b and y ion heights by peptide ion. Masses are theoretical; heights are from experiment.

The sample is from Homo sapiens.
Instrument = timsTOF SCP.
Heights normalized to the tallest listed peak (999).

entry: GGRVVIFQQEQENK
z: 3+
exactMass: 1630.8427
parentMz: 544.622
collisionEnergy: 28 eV
518.257/999 "y4"
390.198/848 "y3"
525.746/824 "y8++"
261.156/793 "y2"
582.372/706 "b6"
469.288/682 "b5"
647.299/674 "y5"
729.441/674 "b7"
775.358/484 "y6"
1114.600/468 "b10"
857.499/349 "b8"
903.417/103 "y7"

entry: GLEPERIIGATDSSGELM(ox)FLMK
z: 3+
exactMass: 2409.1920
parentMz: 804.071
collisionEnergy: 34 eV
806.894/999 "b16++"
483.274/580 "b9++"
965.541/555 "b9"
984.489/495 "y8"
536.264/466 "y9++"
863.436/453 "b17++"
300.155/428 "b3"
278.153/423 "y2"
713.862/411 "b14++"
908.520/398 "b8"
1056.029/398 "y19++"
626.830/390 "b12++"
1067.030/372 "b20++"
492.748/356 "y8++"
391.237/326 "y3"
685.341/326 "y5"
687.818/309 "y12++"
670.346/292 "b13++"
518.793/288 "b10++"
1120.551/275 "y20++"
742.373/271 "b15++"
927.468/267 "y7"
569.317/254 "b11++"
1273.580/241 "y11"
1071.521/224 "y9"
1252.653/224 "b12"
538.306/220 "y4"
795.436/220 "b7"
1158.553/216 "y10"
798.425/161 "y6"
1036.579/144 "b10"
1374.628/38 "y12"

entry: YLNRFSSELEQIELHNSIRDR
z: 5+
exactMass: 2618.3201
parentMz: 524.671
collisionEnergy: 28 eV
505.778/999 "y8++"
570.299/899 "y9++"
626.841/859 "y10++"
690.871/829 "y11++"
555.783/589 "b9++"
868.431/527 "b7"
963.487/503 "y16++"
694.367/403 "b5"
997.474/349 "b8"
897.465/240 "y7"
1110.558/240 "b9"
781.399/225 "b6"

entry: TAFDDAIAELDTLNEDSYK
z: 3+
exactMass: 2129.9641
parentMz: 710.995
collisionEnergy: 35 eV
621.251/999 "b6"
868.405/844 "y7"
755.321/803 "y6"
969.452/638 "y8"
512.235/630 "y4"
397.208/532 "y3"
641.278/417 "y5"
663.807/303 "y11++"
734.336/295 "b7"
805.373/237 "b8"

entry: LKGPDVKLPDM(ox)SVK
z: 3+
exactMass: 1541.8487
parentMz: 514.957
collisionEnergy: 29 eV
511.287/999 "b5"
738.451/875 "b7"
715.390/867 "y13++"
346.668/859 "y6++"
333.213/837 "y3"
605.829/751 "b11++"
651.342/674 "y12++"
595.276/666 "y5"
246.181/643 "y2"
480.249/503 "y4"
692.328/503 "y6"
403.210/480 "y7++"
805.412/434 "y7"
610.356/410 "b6"

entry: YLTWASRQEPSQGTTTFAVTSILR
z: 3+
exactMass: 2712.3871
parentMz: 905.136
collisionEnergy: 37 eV
488.319/999 "y4"
789.928/741 "y15++"
401.287/596 "y3"
854.449/532 "y16++"
752.863/504 "b13++"
277.155/386 "b2"
1040.045/376 "y19++"
1219.127/342 "y22++"
724.352/332 "b12++"
759.472/325 "y7"
503.759/322 "b8++"
589.367/322 "y5"
878.452/298 "b7"
605.346/295 "y11++"
803.386/291 "b14++"
633.856/281 "y12++"
906.541/271 "y8"
635.319/264 "b5"
1135.553/254 "b9"
1007.588/247 "y9"
1013.487/217 "b18++"
853.910/196 "b15++"
378.202/183 "b3"
688.435/183 "y6"
904.434/183 "b16++"
1209.684/183 "y11"
918.479/176 "y17++"
1108.636/176 "y10"
564.282/166 "b4"
1266.705/135 "y12"
1075.564/132 "y20++"
616.807/102 "b10++"
1006.510/88 "b8"

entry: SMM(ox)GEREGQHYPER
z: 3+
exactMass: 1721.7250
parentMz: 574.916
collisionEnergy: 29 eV
752.833/999 "y12++"
679.316/421 "y11++"
580.235/415 "b10++"
401.214/403 "y3"
564.278/403 "y4"
774.814/373 "b13++"
1015.459/343 "y8"
701.337/54 "y5"

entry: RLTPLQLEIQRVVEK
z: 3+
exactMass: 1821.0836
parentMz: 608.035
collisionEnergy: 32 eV
234.650/999 "b4++"
291.192/929 "b5++"
474.292/756 "y4"
436.272/735 "y7++"
838.496/664 "b14++"
411.763/659 "b7++"
773.975/605 "b13++"
674.907/599 "b11++"
709.436/599 "b6"
557.335/583 "y9++"
375.224/578 "y3"
276.155/567 "y2"
871.536/556 "y7"
500.793/535 "y8++"
822.520/535 "b7"
468.293/508 "b4"
581.377/491 "b5"
726.433/464 "y12++"
724.441/427 "b12++"
1000.579/400 "y8"
355.221/394 "b6++"
371.240/394 "b3"
951.562/330 "b8"
758.452/275 "y6"
1113.663/189 "y9"
776.956/49 "y13++"

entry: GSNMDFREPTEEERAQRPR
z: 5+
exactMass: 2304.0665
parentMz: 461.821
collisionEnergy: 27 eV
314.188/999 "y5++"
456.760/914 "y7++"
684.853/836 "y11++"
749.374/725 "y12++"
521.281/666 "y8++"
272.172/653 "y2"
636.326/575 "y10++"
392.238/555 "y6++"
697.288/496 "b12++"
627.369/144 "y5"

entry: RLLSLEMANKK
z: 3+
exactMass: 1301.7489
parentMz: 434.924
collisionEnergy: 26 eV
460.288/999 "y4"
417.231/845 "y7++"
591.328/828 "y5"
360.689/794 "y6++"
383.277/702 "b3"
470.309/605 "b4"
843.476/571 "b7"
720.371/497 "y6"
583.393/365 "b5"
833.455/365 "y7"
712.435/314 "b6"

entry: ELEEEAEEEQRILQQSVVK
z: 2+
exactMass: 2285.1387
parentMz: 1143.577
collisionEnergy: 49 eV
560.340/999 "y5"
701.299/989 "b6"
345.250/916 "y3"
630.262/697 "b5"
830.341/697 "b7"
246.181/624 "y2"
432.282/552 "y4"
801.483/531 "y7"

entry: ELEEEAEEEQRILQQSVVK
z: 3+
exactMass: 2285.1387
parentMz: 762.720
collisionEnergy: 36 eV
828.949/999 "y14++"
793.431/828 "y13++"
957.992/784 "y16++"
243.134/552 "b2"
535.838/491 "y9++"
688.399/463 "y6"
728.910/459 "y12++"
1022.513/455 "y17++"
863.910/447 "b14++"
743.339/430 "b12++"
893.471/426 "y15++"
630.262/422 "b5"
501.219/386 "b4"
246.181/345 "y2"
701.299/333 "b6"
372.177/329 "b3"
914.567/329 "y8"
560.340/260 "y5"
801.483/248 "y7"
664.388/235 "y11++"
599.867/215 "y10++"
1070.668/138 "y9"

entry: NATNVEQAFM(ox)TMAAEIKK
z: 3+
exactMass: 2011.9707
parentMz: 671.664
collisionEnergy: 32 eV
914.453/999 "y16++"
863.929/944 "y15++"
757.373/929 "y13++"
692.852/890 "y12++"
500.246/859 "b5"
593.304/765 "y10++"
401.178/741 "b4"
659.409/741 "y6"
628.823/718 "y11++"
275.208/687 "y2"
395.728/671 "y7++"
629.289/593 "b6"
891.497/539 "y8"
1185.601/539 "y10"
828.385/515 "b8"
588.372/453 "y5"
757.348/414 "b7"
1038.532/140 "y9"

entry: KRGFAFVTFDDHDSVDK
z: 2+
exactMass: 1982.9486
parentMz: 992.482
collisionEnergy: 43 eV
489.293/999 "b4"
1284.637/383 "b11"
700.326/343 "y6"
448.240/267 "y4"
815.353/203 "y7"